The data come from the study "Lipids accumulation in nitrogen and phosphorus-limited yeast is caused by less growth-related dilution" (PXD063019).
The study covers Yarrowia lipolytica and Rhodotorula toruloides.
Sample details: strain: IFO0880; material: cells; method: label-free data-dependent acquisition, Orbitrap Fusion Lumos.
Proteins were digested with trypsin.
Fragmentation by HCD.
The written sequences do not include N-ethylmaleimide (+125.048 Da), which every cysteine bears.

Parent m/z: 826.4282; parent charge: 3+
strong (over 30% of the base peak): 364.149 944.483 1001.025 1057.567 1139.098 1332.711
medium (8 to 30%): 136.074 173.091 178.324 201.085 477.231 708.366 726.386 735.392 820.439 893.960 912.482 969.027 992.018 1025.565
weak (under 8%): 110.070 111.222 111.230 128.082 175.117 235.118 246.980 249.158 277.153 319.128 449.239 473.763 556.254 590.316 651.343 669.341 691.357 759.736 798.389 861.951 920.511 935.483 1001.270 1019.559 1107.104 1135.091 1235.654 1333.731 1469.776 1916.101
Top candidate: AEYLLTM[Oxidation]GLHPSEVVLGYELAR
Certainty: 99%
Modifications: oxidation on M7 | Monoisotopic mass: 2476.2672 Da | Precursor mass error: -1.8 ppm | Intensity explained: 93% | Neutral mass: 2476.263 Da
What each peak is:
Imm-H 110.070
Imm-Y 136.074
a2 173.091
y1 175.117
b2 201.085
internal HP 235.118
internal YL-CO 249.158
internal YL 277.153
b3 364.149
a4 449.239
b4 477.231
b5 590.316
y5 651.343
b6 691.357
y6 708.366
y13-H2O++ 726.386
y13++ 735.392
y20+++ 759.736
y15++ 820.439
y16++ 893.960
y17-CH4SO++ 912.482
y8 920.511
y17-H2O++ 935.483
y17++ 944.483
y18-CH4SO++ 969.027
y18-H2O++ 992.018
y18++ 1001.025
y19-CH4SO++ 1025.565
y19++ 1057.567
y20-CH4SO++ 1107.104
y20++ 1139.098
y11 1235.654
y12 1332.711
y13 1469.776